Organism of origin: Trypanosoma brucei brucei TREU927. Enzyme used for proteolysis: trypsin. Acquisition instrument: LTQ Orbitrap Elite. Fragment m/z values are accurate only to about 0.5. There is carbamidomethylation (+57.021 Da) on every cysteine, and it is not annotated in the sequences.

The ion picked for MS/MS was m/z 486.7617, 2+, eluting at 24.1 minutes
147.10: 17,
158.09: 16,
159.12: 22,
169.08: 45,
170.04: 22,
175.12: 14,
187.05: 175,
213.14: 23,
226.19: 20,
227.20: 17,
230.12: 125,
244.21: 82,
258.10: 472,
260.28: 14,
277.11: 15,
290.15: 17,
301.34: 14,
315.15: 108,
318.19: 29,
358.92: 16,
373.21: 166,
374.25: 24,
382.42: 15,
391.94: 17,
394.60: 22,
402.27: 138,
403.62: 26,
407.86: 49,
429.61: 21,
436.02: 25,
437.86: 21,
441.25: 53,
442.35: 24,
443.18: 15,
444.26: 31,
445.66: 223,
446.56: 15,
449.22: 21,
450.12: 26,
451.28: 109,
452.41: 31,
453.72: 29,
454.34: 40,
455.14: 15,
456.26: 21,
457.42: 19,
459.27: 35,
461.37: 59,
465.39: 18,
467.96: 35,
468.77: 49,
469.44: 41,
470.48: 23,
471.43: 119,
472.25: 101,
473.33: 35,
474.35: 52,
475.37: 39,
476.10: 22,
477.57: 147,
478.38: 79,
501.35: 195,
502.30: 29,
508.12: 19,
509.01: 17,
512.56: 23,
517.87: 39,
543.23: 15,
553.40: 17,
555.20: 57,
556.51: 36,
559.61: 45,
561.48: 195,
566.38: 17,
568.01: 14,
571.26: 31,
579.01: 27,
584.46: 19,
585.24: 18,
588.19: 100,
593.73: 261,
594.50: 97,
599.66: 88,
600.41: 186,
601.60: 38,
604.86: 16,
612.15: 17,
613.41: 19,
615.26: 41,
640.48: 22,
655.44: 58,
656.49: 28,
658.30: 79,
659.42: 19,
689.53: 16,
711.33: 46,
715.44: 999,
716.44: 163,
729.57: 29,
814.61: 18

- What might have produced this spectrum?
  AWDVVSAPK (almost certain)

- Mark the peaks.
  159.12 -> imm W | 230.12 -> a2 | 244.21 -> y2 | 258.10 -> b2 | 315.15 -> y3 | 373.21 -> b3 | 374.25 -> b3 isotope | 402.27 -> y4 | 444.26 -> a4 | 451.28 -> y8++ | 454.34 -> b4-H2O | 501.35 -> y5 | 502.30 -> y5 isotope | 571.26 -> b5 | 600.41 -> y6 | 601.60 -> y6 isotope | 658.30 -> b6 | 659.42 -> b6 isotope | 711.33 -> b7-H2O | 715.44 -> y7 | 716.44 -> y7 isotope